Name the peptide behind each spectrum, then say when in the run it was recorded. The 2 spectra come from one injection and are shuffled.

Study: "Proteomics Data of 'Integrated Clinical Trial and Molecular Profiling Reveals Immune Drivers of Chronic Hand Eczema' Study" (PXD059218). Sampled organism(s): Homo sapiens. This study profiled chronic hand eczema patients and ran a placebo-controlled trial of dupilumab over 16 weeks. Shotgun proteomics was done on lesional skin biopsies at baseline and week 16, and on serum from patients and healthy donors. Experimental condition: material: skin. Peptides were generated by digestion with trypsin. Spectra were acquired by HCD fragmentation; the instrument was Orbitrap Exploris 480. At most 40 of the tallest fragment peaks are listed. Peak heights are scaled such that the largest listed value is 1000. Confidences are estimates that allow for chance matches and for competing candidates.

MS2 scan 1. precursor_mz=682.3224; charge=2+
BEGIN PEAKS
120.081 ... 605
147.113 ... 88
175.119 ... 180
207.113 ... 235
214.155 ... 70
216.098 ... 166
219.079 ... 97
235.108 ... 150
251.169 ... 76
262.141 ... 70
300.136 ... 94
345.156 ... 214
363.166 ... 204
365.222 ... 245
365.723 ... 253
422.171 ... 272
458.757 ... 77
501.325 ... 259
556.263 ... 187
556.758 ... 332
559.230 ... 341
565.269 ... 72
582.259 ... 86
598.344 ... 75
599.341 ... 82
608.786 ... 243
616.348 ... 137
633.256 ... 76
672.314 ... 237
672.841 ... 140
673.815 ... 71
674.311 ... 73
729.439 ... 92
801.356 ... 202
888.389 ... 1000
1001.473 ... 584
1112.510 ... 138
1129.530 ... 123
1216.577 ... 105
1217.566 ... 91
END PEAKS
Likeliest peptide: FSQLSELHC(cam)DK (0.99)
Peak labels: 120.081 -> F immonium; 147.113 -> y1+; 207.113 -> a2+; 216.098 -> int(SQ); 235.108 -> b2+; 262.141 -> y2+; 345.156 -> b3-H2O+; 363.166 -> b3+; 422.171 -> y3+; 556.263 -> y9-H2O++; 556.758 -> y9-NH3++; 559.230 -> y4+; 565.269 -> y9++; 608.786 -> y10++; 672.314 -> y5+; 674.311 -> b6-H2O+; 801.356 -> y6+; 888.389 -> y7+; 1001.473 -> y8+; 1112.510 -> y9-NH3+; 1129.530 -> y9+
Retention time: 38.9 min

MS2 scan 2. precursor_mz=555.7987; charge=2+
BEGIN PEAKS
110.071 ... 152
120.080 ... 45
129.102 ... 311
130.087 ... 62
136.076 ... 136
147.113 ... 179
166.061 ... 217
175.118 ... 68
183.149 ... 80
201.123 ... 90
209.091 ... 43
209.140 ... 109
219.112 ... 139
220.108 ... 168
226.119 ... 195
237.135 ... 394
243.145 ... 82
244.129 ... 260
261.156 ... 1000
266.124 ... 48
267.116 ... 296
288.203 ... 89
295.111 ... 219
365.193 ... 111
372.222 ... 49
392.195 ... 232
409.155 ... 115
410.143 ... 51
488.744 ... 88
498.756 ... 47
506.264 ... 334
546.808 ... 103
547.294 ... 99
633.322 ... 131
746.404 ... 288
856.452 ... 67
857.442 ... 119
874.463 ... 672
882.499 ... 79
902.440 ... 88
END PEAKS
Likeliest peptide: VHQLSEELR (0.99)
Peak labels: 110.071 -> H immonium; 175.118 -> y1+; 209.140 -> a2+; 237.135 -> b2+; 288.203 -> y2+; 365.193 -> b3+; 506.264 -> y8++; 633.322 -> y5+; 746.404 -> y6+; 856.452 -> y7-H2O+; 857.442 -> y7-NH3+; 874.463 -> y7+
Retention time: 32.5 min